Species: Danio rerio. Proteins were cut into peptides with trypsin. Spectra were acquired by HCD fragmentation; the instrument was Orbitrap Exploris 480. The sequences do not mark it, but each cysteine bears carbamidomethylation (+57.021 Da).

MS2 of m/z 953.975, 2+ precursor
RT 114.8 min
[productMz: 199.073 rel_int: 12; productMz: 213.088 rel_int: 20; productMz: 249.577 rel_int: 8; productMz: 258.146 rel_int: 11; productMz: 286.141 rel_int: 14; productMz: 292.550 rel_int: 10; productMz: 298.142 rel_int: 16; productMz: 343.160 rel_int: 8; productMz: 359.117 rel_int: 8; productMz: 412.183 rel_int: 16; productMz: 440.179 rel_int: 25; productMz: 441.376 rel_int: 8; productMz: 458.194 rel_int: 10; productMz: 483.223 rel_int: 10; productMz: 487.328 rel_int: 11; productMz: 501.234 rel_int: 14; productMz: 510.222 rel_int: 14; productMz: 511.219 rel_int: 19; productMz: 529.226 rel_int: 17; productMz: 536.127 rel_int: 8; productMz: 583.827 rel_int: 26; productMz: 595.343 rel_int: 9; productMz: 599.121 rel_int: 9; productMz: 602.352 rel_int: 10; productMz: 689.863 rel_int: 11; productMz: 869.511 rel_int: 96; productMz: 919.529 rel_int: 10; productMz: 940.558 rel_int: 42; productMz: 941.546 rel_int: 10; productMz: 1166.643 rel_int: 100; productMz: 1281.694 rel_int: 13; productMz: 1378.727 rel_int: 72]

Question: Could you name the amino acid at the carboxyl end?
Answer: Lysine, written K.

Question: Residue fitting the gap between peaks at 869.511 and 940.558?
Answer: Here the gap is 71.047, a match for alanine (A) with its residue mass of 71.037.

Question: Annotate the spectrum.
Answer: [(1166.643, "y11"), (869.511, "y8"), (1378.727, "y13"), (940.558, "y9"), (583.827, "y11^2"), (440.179, "b5-H2O"), (213.088, "internal PD"), (511.219, "b6-H2O"), (529.226, "b6"), (298.142, "internal PEA"), (510.222, "internal PDPEA"), (286.141, "b3"), (501.234, "a6"), (1281.694, "y12"), (689.863, "y13^2"), (487.328, "y4"), (258.146, "a3"), (458.194, "b5"), (602.352, "y5"), (595.343, "internal PGLDLV"), (343.160, "b4")]

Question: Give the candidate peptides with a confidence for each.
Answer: {"DGLGDAPDPEAPGLDLVQK": 0.99}

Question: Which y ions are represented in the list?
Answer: y4, y5, y8, y9, y11, y12 and y13.

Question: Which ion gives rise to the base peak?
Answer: Identity of m/z 1166.643: y11 - the last 11 residues (PEAPGLDLVQK), charge 1+.